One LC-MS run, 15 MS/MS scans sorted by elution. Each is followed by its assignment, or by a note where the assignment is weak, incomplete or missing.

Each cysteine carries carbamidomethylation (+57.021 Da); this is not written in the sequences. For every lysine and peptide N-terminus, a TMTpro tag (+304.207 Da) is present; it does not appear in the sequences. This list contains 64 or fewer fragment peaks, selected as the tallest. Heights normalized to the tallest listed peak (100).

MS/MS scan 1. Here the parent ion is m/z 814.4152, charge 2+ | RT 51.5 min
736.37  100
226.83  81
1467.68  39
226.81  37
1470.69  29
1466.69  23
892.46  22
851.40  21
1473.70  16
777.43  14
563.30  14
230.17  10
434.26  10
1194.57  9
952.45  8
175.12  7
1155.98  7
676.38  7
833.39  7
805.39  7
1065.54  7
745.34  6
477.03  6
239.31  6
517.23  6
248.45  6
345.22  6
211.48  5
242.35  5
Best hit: EELTN[Deamidated]GGYNIGR
Confidence in the match: near certain, 99%
Theoretical neutral mass: 1626.8174 Da; Explained intensity: 43%; Measured neutral mass: 1626.816 Da
Annotation: 175.12 [y1], 345.22 [y3], 434.26 [b1], 563.30 [b2], 676.38 [b3], 736.37 [y7], 777.43 [b4], 851.40 [y8], 892.46 [b5], 952.45 [y9], 1065.54 [y10], 1194.57 [y11]

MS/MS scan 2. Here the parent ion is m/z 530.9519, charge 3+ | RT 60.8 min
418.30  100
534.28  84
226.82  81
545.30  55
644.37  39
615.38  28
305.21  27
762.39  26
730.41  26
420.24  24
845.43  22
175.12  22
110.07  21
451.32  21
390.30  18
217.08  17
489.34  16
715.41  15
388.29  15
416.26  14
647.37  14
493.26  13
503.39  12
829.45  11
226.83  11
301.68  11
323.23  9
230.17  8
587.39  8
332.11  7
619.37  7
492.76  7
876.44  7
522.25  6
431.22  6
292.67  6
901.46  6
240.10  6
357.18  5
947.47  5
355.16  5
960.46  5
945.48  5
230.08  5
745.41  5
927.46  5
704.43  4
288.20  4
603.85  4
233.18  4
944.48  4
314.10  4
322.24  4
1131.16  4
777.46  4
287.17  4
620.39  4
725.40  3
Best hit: N[Deamidated]NLDNAVEQLR
Confidence in the match: very likely, 95%
Theoretical neutral mass: 1589.8334 Da; Explained intensity: 40%; Measured neutral mass: 1589.834 Da
Annotation: 175.12 [y1], 288.20 [y2], 305.21 [whole tag], 357.18 [VEQ internal], 416.26 [y3], 420.24 [b1], 534.28 [b2], 545.30 [y4], 619.37 [a3], 644.37 [y5], 647.37 [b3], 715.41 [y6], 762.39 [b4], 829.45 [y7], 876.44 [b5], 927.46 [y8-NH3], 944.48 [y8], 947.47 [b6]

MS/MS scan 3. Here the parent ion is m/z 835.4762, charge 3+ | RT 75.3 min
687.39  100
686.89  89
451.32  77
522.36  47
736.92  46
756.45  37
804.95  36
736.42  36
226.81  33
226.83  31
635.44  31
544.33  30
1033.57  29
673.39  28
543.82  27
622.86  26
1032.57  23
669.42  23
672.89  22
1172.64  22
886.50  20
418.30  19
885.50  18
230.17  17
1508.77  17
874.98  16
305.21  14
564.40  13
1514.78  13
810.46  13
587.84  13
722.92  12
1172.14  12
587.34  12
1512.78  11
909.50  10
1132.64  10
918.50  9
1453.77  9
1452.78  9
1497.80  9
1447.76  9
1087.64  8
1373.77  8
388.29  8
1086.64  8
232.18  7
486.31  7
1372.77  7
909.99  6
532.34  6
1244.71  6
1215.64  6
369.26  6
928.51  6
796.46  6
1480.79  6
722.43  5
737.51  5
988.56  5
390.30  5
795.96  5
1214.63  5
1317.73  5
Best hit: KYADSAQVFESFAK selected as M+1
Confidence in the match: near certain, 99%
Theoretical neutral mass: 2502.3940 Da; Explained intensity: 61%; Source protein: Adventurous gliding motility protein U (B9G79_14345, A0A1Z3NB59); Measured neutral mass: 2503.407 Da (M+1 peak)
Annotation: 305.21 [whole tag], 369.26 [b1 2+], 451.32 [y1], 486.31 [b3 2+], 522.36 [y2], 543.82 [b4 2+], 544.33 [b4 2+ isotope], 587.34 [b5 2+], 587.84 [b5 2+ isotope], 622.86 [b6 2+], 669.42 [y3], 686.89 [b7 2+], 687.39 [b7 2+ isotope], 736.42 [b8 2+], 736.92 [b8 2+ isotope], 737.51 [b1], 756.45 [y4], 885.50 [y5], 886.50 [y5 isotope], 1032.57 [y6], 1033.57 [y6 isotope], 1086.64 [b4], 1087.64 [b4 isotope], 1244.71 [b6], 1372.77 [b7], 1373.77 [b7 isotope], 1514.78 [y11-H2O]

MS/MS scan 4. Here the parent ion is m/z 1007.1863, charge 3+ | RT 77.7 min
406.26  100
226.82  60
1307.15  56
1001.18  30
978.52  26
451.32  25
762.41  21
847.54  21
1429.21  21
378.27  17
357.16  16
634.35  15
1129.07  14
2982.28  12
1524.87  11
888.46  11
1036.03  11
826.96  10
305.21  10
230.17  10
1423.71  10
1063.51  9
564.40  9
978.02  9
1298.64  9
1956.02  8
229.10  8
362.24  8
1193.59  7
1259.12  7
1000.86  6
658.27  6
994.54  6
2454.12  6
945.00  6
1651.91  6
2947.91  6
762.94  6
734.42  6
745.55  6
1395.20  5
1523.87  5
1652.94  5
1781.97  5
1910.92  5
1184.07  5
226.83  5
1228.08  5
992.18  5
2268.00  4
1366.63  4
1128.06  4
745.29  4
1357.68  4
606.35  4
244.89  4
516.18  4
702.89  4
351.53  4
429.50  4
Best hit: TPMQWDSSEQ[Deamidated]GGFTTGRPWLK selected as M+1
Confidence in the match: toss-up, 55%
Lower-ranked matches: TPMQWDSSEQGGFTTGRPWLK selected as M+2, long shot, 35%
Source protein: Alpha-amylase (malA, Q6MKU9); Measured neutral mass: 3018.537 Da (M+1 peak)
Annotation for the first candidate: 229.10 [PM internal], 305.21 [whole tag], 357.16 [PMQ internal], 378.27 [a1], 406.26 [b1], 451.32 [y1], 564.40 [y2], 606.35 [a3], 634.35 [b3], 658.27 [PMQWD internal], 734.42 [a4], 762.41 [b4], 826.96 [y12 2+], 847.54 [y4], 978.52 [y15 2+], 1000.86 [precursor-H2O 3+], 1001.18 [precursor-NH3 3+], 1036.03 [y16 2+], 1063.51 [b6], 1129.07 [y17 2+], 1184.07 [y18-H2O 2+], 1228.08 [b19 2+], 1298.64 [y20-NH3 2+], 1307.15 [y20 2+], 1366.63 [b9], 1523.87 [y11], 1524.87 [y11 isotope], 1781.97 [y13], 1956.02 [y15]

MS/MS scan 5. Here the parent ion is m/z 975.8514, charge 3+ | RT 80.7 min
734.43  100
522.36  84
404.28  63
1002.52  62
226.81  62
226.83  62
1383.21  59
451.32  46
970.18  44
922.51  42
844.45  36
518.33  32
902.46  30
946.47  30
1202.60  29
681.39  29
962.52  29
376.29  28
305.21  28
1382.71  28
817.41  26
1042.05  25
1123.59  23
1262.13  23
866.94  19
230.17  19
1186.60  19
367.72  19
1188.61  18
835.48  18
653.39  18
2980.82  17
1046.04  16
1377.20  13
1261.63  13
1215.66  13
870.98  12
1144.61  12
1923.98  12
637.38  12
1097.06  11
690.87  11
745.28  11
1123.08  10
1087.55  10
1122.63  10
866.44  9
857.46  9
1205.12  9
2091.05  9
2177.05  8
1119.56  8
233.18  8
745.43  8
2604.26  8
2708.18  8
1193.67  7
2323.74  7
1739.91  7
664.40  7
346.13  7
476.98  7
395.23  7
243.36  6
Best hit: no peptide assigned
Measured neutral mass: 2924.532 Da

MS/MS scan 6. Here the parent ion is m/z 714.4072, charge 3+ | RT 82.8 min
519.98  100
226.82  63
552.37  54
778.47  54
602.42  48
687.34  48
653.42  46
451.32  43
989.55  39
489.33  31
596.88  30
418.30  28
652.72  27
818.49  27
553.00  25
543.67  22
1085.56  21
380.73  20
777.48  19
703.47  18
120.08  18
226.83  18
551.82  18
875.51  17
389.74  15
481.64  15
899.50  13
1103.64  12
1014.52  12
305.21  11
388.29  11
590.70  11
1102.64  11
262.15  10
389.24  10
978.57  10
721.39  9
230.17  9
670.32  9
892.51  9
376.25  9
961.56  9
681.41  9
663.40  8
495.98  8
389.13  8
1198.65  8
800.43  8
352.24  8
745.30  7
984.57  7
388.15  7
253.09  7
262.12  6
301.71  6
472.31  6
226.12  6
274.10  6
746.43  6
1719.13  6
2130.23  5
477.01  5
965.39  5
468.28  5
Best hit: LALTDGNLFNPQ[Deamidated]TK
Confidence in the match: very likely, 95%
Theoretical neutral mass: 2140.2025 Da; Explained intensity: 42%; Source protein: Uncharacterized protein (Bd2726, Q6MJP4); Measured neutral mass: 2140.200 Da
Annotation: 120.08 [immonium F], 274.10 [TDG internal], 305.21 [whole tag], 380.73 [y4-H2O 2+], 388.15 [TDGN internal], 389.74 [y4 2+], 418.30 [b1], 451.32 [y1], 489.33 [b2], 552.37 [y2], 602.42 [b3], 663.40 [y3-H2O], 681.41 [y3], 703.47 [b4], 778.47 [y4], 818.49 [b5], 875.51 [b6], 892.51 [y5], 961.56 [a7], 989.55 [b7], 1102.64 [b8], 1103.64 [b8 isotope]

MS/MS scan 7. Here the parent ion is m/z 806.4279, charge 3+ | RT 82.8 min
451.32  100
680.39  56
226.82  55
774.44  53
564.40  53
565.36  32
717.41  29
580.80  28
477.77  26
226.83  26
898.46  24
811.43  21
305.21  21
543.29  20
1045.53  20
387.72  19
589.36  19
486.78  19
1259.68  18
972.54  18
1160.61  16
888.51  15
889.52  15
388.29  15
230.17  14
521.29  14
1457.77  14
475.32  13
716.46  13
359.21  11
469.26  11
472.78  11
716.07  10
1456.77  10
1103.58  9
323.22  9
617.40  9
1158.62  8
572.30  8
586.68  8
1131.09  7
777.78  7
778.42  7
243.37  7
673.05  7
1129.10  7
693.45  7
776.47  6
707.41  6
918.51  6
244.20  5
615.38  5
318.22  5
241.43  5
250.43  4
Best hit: GINQGPTMGVIFSMN[Deamidated]NK
Confidence in the match: very likely, 90%
Lower-ranked matches: GINQGPTMGVIFSMNN[Deamidated]K, long shot, 5%
Theoretical neutral mass: 2416.2740 Da; Explained intensity: 47%; Source protein: ABC-type transport system involved in gliding motility (gldG, Q6MP41); Measured neutral mass: 2416.262 Da
Annotation for the first candidate: 305.21 [whole tag], 451.32 [y1], 475.32 [b2], 565.36 [y2], 589.36 [b3], 680.39 [y3], 717.41 [b4], 774.44 [b5], 811.43 [y4], 898.46 [y5], 972.54 [b7], 1045.53 [y6], 1103.58 [b8], 1158.62 [y7], 1160.61 [b9], 1259.68 [b10]

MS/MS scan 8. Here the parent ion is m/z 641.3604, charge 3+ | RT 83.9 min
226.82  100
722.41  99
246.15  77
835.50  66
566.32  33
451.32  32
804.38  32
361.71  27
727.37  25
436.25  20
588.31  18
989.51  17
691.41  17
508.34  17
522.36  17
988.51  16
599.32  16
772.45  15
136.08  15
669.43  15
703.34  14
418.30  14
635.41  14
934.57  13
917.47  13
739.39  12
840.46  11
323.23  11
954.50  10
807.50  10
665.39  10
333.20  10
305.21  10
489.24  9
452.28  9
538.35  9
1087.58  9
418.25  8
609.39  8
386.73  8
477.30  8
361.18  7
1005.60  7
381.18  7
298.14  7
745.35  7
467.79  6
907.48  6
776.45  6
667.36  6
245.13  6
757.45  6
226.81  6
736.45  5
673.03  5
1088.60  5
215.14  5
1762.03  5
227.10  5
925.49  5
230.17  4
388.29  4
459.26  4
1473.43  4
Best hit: FNVGLVAITDVQN[Deamidated]AR
Confidence in the match: near certain, 99%
Theoretical neutral mass: 1921.0594 Da; Explained intensity: 50%; Measured neutral mass: 1921.059 Da
Annotation: 215.14 [IT internal], 245.13 [y4 2+], 246.15 [y2], 305.21 [whole tag], 361.18 [y3], 452.28 [b1], 489.24 [y4], 566.32 [b2], 588.31 [y5], 665.39 [b3], 703.34 [y6], 722.41 [b4], 727.37 [y14-NH3 2+], 804.38 [y7], 807.50 [a5], 835.50 [b5], 917.47 [y8], 934.57 [b6], 988.51 [y9], 989.51 [y9 isotope], 1005.60 [b7], 1087.58 [y10]

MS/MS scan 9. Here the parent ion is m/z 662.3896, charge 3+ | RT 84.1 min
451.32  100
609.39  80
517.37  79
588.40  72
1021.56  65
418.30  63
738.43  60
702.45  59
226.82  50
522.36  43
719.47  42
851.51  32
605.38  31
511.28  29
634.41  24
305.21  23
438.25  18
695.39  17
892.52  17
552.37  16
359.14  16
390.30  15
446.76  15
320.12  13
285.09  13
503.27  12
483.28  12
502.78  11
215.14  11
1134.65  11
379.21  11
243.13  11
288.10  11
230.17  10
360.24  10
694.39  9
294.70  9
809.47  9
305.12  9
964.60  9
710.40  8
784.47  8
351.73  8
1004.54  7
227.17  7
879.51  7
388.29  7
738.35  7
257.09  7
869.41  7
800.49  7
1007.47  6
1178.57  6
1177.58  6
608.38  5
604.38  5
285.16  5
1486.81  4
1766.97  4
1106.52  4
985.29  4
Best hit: IVANW[Trp->Kynurenin]EIIESAK
Confidence in the match: very likely, 90%
Theoretical neutral mass: 1984.1490 Da; Explained intensity: 62%; Source protein: ABC transporter, substrate binding protein (appA, Q6ML31); Measured neutral mass: 1984.147 Da
Annotation: 215.14 [EI-CO internal], 227.17 [II internal], 243.13 [EI internal], 285.16 [VAN internal], 305.12 [NW[Trp->Kynurenin] internal], 305.21 [whole tag], 320.12 [W[Trp->Kynurenin]E internal], 390.30 [a1], 418.30 [b1], 451.32 [y1], 517.37 [b2], 522.36 [y2], 588.40 [b3], 609.39 [y3], 702.45 [b4], 738.43 [y4], 851.51 [y5], 892.52 [b5], 964.60 [y6], 1004.54 [b6-NH3], 1021.56 [b6], 1134.65 [b7]

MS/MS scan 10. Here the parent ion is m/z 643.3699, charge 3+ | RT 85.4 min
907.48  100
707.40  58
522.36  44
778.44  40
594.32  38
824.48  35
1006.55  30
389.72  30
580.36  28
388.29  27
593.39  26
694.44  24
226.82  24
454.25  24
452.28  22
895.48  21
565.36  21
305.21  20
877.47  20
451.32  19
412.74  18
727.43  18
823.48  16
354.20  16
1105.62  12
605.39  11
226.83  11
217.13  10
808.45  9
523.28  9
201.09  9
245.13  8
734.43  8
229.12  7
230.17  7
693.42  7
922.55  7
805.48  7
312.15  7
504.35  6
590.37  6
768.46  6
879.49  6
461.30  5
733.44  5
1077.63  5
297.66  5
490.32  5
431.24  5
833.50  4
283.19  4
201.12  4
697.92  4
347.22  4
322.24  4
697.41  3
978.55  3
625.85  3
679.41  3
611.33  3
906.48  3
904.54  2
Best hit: W[Dioxidation]ALAEVVETAKA
Confidence in the match: very likely, 90%
Theoretical neutral mass: 1927.0912 Da; Explained intensity: 52%; Source protein: Small ribosomal subunit protein uS17 (rpsQ, Q6MJ23); Measured neutral mass: 1927.088 Da
Annotation: 201.09 [AE internal], 201.12 [EV-CO internal], 229.12 [EV internal], 305.21 [whole tag], 504.35 [y2-H2O], 522.36 [y2], 523.28 [b1], 593.39 [y3], 594.32 [b2], 605.39 [TAK internal], 679.41 [a3], 694.44 [y4], 707.40 [b3], 734.43 [ETAK internal], 778.44 [b4], 805.48 [y5-H2O], 823.48 [y5], 879.49 [a5], 904.54 [y6-H2O], 907.48 [b5], 922.55 [y6], 978.55 [a6], 1006.55 [b6], 1077.63 [a7], 1105.62 [b7]

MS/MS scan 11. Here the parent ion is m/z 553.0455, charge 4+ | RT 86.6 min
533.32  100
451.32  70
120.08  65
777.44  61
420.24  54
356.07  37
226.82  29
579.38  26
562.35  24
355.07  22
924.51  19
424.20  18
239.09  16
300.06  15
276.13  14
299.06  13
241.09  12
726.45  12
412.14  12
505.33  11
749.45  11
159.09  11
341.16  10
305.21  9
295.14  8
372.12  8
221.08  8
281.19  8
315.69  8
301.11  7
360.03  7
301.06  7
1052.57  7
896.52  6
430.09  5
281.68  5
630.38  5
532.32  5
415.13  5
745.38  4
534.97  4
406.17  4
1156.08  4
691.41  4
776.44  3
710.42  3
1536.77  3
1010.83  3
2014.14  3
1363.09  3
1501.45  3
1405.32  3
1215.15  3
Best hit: DIPFFQQN[Deamidated]GMFQK
Confidence in the match: very likely, 85%
Theoretical neutral mass: 2208.1535 Da; Explained intensity: 62%; Source protein: Uncharacterized protein (Bd2456, Q6MKE2); Measured neutral mass: 2208.153 Da
Annotation: 120.08 [immonium F], 276.13 [FQ internal], 281.68 [y2-NH3 2+], 301.11 [QN[Deamidated]G internal], 305.21 [whole tag], 420.24 [b1], 451.32 [y1], 505.33 [a2], 533.32 [b2], 562.35 [y2-NH3], 579.38 [y2], 630.38 [b3], 726.45 [y3], 749.45 [a4], 777.44 [b4], 896.52 [a5], 924.51 [b5], 1052.57 [b6]

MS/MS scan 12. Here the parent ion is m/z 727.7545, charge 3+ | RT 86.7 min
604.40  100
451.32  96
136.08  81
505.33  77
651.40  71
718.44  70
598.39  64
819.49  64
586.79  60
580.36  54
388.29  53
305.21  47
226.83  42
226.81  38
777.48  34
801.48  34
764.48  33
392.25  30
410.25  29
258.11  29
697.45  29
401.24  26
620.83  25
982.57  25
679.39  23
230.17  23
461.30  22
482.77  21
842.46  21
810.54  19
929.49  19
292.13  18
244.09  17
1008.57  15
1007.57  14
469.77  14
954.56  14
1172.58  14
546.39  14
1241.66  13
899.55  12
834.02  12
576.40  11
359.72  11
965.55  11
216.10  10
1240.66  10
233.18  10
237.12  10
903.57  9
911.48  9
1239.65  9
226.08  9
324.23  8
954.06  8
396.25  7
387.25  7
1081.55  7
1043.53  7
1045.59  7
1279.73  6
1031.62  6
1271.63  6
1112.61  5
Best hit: SLSSYSNEVVLVFK selected as M+1
Confidence in the match: near certain, 99%
Theoretical neutral mass: 2179.2386 Da; Explained intensity: 36%; Measured neutral mass: 2180.242 Da (M+1 peak)
Annotation: 136.08 [immonium Y], 305.21 [whole tag], 392.25 [b1], 451.32 [y1], 505.33 [b2], 598.39 [y2], 651.40 [a4], 679.39 [b4], 697.45 [y3], 810.54 [y4], 842.46 [b5], 911.48 [b6-H2O], 929.49 [b6], 1043.53 [b7], 1172.58 [b8], 1271.63 [b9]

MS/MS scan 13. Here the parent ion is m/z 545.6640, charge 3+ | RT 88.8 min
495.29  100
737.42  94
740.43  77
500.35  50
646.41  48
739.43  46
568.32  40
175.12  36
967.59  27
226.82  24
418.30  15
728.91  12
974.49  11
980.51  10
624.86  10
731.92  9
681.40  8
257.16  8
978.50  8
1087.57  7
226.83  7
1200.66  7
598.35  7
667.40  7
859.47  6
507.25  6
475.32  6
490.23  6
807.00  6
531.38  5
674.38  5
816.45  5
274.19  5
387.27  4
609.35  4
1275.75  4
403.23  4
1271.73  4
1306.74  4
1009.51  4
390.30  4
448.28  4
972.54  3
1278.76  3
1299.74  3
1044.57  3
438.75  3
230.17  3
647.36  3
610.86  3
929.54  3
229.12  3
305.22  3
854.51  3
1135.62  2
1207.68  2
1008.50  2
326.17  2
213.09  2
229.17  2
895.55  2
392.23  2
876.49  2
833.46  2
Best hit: LLDLAAPDIIVR plus a sodium ion in place of a proton (+21.982 Da), site not determined
Confidence in the match: very likely, 90%
Measured neutral mass: 1633.970 Da
Annotation: 175.12 [y1], 257.16 [y2-NH3], 274.19 [y2], 305.22 [whole tag], 387.27 [y3], 390.30 [a1], 403.23 [y7 2+], 418.30 [b1], 438.75 [y8 2+], 495.29 [y9 2+], 500.35 [y4], 531.38 [b2], 609.35 [y11 2+], 646.41 [b3], 859.47 [y8-NH3], 876.49 [y8], 972.54 [y9-NH3], 1087.57 [y10-NH3], 1135.62 [b8], 1200.66 [y11-NH3]

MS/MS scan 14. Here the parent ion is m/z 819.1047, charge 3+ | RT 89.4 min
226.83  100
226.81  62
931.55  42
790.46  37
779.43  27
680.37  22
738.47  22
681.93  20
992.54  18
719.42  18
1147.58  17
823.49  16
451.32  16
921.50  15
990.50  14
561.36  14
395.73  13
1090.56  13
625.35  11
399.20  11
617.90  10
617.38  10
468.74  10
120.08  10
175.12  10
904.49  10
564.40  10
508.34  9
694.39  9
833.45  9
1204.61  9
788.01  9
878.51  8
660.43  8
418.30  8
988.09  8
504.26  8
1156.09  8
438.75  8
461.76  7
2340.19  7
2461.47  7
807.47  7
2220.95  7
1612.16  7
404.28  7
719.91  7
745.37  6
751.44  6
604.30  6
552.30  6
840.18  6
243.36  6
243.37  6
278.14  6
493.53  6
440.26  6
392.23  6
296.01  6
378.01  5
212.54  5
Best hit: GW[Trp->Kynurenin]QVPAFTLGGEATDIVVMR
Confidence in the match: toss-up, 40%
Measured neutral mass: 2454.292 Da
Annotation: 120.08 [immonium F], 175.12 [y1], 552.30 [b2], 617.38 [y5], 680.37 [b3], 751.44 [a4], 779.43 [b4], 833.45 [y7], 904.49 [y8], 1090.56 [y10], 1147.58 [y11]

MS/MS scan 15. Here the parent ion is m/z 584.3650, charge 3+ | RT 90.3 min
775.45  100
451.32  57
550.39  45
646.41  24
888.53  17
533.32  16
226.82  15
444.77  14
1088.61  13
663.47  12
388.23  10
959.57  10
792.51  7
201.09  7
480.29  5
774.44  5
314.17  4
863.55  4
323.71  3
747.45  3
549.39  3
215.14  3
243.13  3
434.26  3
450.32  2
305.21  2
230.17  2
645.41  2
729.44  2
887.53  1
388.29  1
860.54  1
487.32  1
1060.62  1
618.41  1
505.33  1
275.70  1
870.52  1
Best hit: T[Formyl]VLEIAELVK
Confidence in the match: very likely, 90%
Theoretical neutral mass: 1750.0737 Da; Explained intensity: 83%; Source protein: Large ribosomal subunit protein bL12 (rplL, Q6MJ06); Measured neutral mass: 1750.073 Da
Annotation: 201.09 [AE internal], 215.14 [LE-CO internal], 243.13 [LE internal], 275.70 [y2 2+], 305.21 [whole tag], 314.17 [EIA internal], 434.26 [b1], 451.32 [y1], 505.33 [a2], 533.32 [b2], 550.39 [y2], 618.41 [a3], 646.41 [b3], 663.47 [y3], 747.45 [a4], 775.45 [b4], 792.51 [y4], 860.54 [a5], 863.55 [y5], 870.52 [b5-H2O], 888.53 [b5], 959.57 [b6], 1060.62 [a7], 1088.61 [b7]

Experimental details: The peptides result from digestion with trypsin. Recorded on Orbitrap Fusion Lumos.